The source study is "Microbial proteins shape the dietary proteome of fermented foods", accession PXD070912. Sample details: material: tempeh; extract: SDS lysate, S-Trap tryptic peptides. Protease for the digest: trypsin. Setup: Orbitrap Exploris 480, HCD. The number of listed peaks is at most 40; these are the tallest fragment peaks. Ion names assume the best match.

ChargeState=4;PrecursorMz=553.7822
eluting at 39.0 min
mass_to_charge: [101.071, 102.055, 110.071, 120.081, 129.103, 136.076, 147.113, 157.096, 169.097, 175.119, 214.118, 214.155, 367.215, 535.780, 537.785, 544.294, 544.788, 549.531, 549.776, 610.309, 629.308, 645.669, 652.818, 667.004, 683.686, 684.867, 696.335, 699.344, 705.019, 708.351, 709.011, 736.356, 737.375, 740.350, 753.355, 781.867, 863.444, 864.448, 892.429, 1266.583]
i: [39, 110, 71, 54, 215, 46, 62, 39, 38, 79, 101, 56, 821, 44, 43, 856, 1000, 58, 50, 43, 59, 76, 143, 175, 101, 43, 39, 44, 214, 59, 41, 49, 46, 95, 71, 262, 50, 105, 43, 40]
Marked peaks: E immonium at 102.055 | H immonium at 110.071 | int. AP at 169.097 | y1 at 175.119 | b2 at 214.118 | y6++ at 367.215 | p-CH4SO++++ at 537.785 | b9-H2O++ at 544.788 | y10++ at 610.309 | y15+++ at 629.308 | y16+++ at 667.004 | y17+++ at 705.019 | b12++ at 740.350
Possible identities:
1) VNLERPM(+15.99)HLEEDPHAPRR	strong, 90%
Molecular formula: C93H150N32O29S | Theoretical neutral mass: 2211.0967 Da | Backbone bonds with an ion: 6 of 17 | Precursor neutral mass: 2211.100 Da | Stretches of unproven order: E4-H8, L9-D12, P13-R17